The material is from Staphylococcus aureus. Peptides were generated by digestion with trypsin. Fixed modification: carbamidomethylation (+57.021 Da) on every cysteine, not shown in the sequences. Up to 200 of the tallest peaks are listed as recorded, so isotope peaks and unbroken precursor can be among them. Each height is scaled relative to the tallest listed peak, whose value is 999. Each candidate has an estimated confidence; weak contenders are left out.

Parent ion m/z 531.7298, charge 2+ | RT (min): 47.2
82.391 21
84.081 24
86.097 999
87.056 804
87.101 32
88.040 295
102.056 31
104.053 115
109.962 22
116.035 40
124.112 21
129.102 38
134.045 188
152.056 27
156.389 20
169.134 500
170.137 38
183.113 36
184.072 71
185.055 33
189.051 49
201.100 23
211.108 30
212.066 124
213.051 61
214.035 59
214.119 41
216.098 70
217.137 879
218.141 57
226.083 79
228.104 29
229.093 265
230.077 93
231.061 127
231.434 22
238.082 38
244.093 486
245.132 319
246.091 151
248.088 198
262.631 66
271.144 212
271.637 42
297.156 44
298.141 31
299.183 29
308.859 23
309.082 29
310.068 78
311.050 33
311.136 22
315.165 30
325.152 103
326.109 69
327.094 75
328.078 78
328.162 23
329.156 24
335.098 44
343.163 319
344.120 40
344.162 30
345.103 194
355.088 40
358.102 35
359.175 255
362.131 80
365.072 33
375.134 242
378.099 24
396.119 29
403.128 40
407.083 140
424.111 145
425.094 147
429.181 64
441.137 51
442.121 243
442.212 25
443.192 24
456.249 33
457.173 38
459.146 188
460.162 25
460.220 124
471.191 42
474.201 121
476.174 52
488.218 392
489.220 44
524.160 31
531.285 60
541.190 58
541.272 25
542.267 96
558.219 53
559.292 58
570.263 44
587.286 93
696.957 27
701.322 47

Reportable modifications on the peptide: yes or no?
No, there is none to report.

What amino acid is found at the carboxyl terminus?
Residue: aspartate (D).

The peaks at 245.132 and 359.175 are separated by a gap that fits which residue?
A gap of 114.043 fits asparagine (N), residue mass 114.043.

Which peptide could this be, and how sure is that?
IMNEVNNND (prob. 99%)

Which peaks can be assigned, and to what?
86.097 L/I immonium; 87.056 N immonium; 87.101 L/I immonium 13C; 88.040 D immonium; 102.056 E immonium; 104.053 M immonium; 116.035 y1-H2O; 134.045 y1; 217.137 a2; 218.141 a2 13C; 230.077 y2-H2O; 231.061 y2-NH3; 245.132 b2; 248.088 y2; 325.152 internal NEV-H2O; 328.162 internal VNN; 343.163 internal NEV; 344.120 y3-H2O; 345.103 y3-NH3; 359.175 b3; 362.131 y3; 375.134 internal MNE; 459.146 y4-NH3; 460.220 a4; 471.191 b4-NH3; 474.201 internal MNEV; 476.174 y4; 488.218 b4; 489.220 b4 13C; 558.219 y5-NH3; 559.292 a5; 570.263 b5-NH3; 587.286 b5